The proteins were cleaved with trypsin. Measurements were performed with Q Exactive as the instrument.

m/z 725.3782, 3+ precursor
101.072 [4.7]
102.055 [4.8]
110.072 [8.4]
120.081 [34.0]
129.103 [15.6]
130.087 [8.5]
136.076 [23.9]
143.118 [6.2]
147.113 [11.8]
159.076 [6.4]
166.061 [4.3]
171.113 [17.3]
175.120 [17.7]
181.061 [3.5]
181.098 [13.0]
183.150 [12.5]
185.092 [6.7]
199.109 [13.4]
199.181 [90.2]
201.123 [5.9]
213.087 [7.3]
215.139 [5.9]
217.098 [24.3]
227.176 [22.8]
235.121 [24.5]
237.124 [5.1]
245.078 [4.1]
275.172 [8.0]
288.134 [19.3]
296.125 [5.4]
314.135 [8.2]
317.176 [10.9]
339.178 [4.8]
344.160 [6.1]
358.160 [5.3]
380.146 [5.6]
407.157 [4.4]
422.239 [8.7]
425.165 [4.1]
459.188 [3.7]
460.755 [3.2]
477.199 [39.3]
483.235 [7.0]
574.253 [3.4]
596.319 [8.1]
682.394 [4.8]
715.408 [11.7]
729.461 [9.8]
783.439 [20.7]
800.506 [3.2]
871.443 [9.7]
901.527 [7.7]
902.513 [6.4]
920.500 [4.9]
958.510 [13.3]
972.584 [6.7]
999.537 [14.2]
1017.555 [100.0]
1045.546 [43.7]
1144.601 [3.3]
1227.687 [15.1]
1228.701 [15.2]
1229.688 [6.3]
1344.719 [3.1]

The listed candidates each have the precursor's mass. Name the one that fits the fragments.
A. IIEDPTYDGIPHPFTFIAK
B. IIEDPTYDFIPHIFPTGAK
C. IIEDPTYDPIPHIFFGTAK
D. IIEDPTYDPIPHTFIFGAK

Selected: D, IIEDPTYDPIPHTFIFGAK. For the b and y ions, the match counts are 3 for A, 4 for B, 7 for C and 10 for D.

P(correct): 0.99
Fragment assignments: y1 +K at 147.113; y3 +GA at 275.172; y4 +F at 422.239; y6 +FI at 682.394; y7 +T at 783.439; y8 +H at 920.500; y8(2+) at 460.755; y9 +P at 1017.555; y11 +PI at 1227.687; b2 +II at 227.176; y1-H2O at 129.103; y1-NH3 at 130.087; y2-NH3 at 201.123; y9-H2O at 999.537; a2 at 199.181; internal-PT-CO at 171.113; internal-PT-H2O at 181.098; internal-DP-CO at 185.092; internal-PT at 199.109; internal-DP at 213.087; internal-PH at 235.121; internal-ED at 245.078; internal-DPT-H2O at 296.125; internal-DPT at 314.135; internal-IED at 358.160; internal-TYD at 380.146; internal-DPTY at 477.199; internal-PHTF at 483.235; internal-PTYDP at 574.253; internal-PHTFI at 596.319; E immonium at 102.055; H immonium at 110.072; F immonium at 120.081; Y immonium at 136.076; y11 13C at 1228.701